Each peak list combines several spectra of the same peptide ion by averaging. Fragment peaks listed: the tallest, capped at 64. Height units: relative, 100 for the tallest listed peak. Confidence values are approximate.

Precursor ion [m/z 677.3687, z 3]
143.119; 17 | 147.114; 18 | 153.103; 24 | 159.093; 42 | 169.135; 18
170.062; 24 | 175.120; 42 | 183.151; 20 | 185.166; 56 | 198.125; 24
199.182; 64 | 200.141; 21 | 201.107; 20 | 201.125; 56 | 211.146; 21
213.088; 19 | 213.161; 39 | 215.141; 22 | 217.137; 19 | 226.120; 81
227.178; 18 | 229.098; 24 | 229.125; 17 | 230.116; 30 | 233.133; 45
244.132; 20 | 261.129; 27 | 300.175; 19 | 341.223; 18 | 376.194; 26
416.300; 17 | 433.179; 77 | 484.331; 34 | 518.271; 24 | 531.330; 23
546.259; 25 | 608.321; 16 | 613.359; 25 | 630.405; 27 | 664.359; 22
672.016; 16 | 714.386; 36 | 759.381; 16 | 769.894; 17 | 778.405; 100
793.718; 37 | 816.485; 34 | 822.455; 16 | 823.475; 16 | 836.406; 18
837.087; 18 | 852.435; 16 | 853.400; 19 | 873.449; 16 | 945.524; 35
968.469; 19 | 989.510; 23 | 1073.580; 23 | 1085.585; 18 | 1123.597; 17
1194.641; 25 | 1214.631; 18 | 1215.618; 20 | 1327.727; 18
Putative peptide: K[+42.0470]LNTEETVQEWVDKIR (90%)
Calculated mass: 2029.0844 Da
Matched intensity: 18%
Cleavages seen: 7 of 15
Protein's organism: Escherichia coli
Interpreted peaks: 159.09: imm(W); 175.12: y1; 200.14: y3-NH3++; 416.30: y3; 531.33: y4; 630.41: y5; 816.49: y6; 945.52: y7; 1073.58: y8; 1085.59: b9; 1214.63: b10; 1215.62: b10 isotope

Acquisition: Derived from Escherichia coli. Fragmented using HCD.